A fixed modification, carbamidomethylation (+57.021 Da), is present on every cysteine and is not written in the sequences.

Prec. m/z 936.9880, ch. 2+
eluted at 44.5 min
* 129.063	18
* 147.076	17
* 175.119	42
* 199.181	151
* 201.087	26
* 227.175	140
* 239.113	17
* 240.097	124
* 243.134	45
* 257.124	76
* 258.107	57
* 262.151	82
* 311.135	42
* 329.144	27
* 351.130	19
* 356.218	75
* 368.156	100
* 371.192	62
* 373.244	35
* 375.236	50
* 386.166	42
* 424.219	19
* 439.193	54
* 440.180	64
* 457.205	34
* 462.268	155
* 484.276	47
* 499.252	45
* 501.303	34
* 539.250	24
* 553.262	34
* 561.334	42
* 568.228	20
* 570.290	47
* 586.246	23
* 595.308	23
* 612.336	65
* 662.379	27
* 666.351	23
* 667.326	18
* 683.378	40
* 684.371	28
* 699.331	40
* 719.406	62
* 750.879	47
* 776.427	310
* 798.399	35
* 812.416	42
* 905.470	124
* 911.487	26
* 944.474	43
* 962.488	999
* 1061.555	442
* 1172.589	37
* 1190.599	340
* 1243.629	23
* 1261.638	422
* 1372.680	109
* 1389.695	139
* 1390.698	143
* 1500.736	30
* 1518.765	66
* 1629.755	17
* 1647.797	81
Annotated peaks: 175.119 (y1 +R) | 262.151 (y2 +S) | 375.236 (y3 +L) | 462.268 (y4 +S) | 561.334 (y5 +V) | 662.379 (y6 +T) | 719.406 (y7 +G) | 776.427 (y8 +G) | 905.470 (y9 +E) | 962.488 (y10 +G) | 1061.555 (y11 +V) | 1190.599 (y12 +E) | 1261.638 (y13 +A) | 1389.695 (y14 +Q) | 227.175 (b2 +IL) | 356.218 (b3 +E) | 484.276 (b4 +Q) | 612.336 (b5 +Q) | 683.378 (b6 +A) | 812.416 (b7 +E) | 911.487 (b8 +V) | 944.474 (y10-H2O) | 1172.589 (y12-H2O) | 1243.629 (y13-H2O) | 1372.680 (y14-NH3) | 1500.736 (y15-NH3) | 1629.755 (y16-NH3) | 595.308 (b5-NH3) | 666.351 (b6-NH3) | 199.181 (a2) | 201.087 (internal-AE) | 240.097 (internal-EQ-H2O) | 243.134 (internal-LE) | 257.124 (internal-QQ) | 258.107 (internal-EQ) | 311.135 (internal-QAE-H2O) | 329.144 (internal-QAE) | 368.156 (internal-EQQ-H2O) | 371.192 (internal-LEQ) | 386.166 (internal-EQQ) | 457.205 (internal-EQQA) | 499.252 (internal-LEQQ) | 1390.698 (y14 isotope)
Hits:
  ILEQQAEVGEGGTVSLSR (confident, 99%)
PTMs: none
Formula: C78H133N23O30
Calculated monoisotopic mass: 1871.9589 Da
Matched intensity: 87%
Backbone bonds with an ion: 16 of 17
From protein: KTI12 protein (SMACR_02247, A0A8S8ZEA6)
Residues: 328-345

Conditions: The sample analysed here came from Sordaria macrospora. Recorded for this sample: strain: R19027 (wild type); genotype: wild type; genome: PRJNA391581; material: mycelium; time: 7 days; medium: BMM liquid medium; method: trypsin digestion, pH 8. Protease for the digest: trypsin.